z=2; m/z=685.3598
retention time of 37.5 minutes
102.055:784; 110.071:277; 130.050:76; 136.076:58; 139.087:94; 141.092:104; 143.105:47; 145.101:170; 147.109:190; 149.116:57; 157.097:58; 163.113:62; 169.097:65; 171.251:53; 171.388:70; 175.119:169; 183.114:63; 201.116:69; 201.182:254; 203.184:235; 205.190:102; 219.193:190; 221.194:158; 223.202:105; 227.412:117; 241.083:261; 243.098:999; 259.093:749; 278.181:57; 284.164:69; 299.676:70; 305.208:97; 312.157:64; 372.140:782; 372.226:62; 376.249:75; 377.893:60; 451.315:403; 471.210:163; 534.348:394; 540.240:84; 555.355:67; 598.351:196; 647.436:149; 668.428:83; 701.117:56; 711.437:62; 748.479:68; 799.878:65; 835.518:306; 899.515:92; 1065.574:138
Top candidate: [+42.0106]-AEEVSTLM[+15.9949]K[+304.2054] - 0.99
PTMs: acetylation on the N-terminus, oxidation on M8 and an iTRAQ 8-plex tag on K9
Mass error: -4.6 ppm
Backbone bonds with an ion: 6 of 8
Source protein: 5'-nucleotidase (A0A8C2R193)
Species: Capra hircus
Order taken from the database: A1-E2, S5-T6
Peak identities: [(102.055, "immonium E"), (243.098, "b2"), (372.140, "b3"), (451.315, "y1"), (471.210, "b4"), (598.351, "y2"), (647.436, "y3-CH4SO"), (711.437, "y3"), (835.518, "y5-CH4SO"), (899.515, "y5")]

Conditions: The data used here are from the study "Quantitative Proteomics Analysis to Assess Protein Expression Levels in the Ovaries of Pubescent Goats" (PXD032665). Sample from Capra hircus. Recorded for this sample: strain: Anhui white goat; material: ovary; itraq mix: prepubertal and pubertal ovaries. For digestion, trypsin was used. Instrument for these spectra: Q Exactive HF.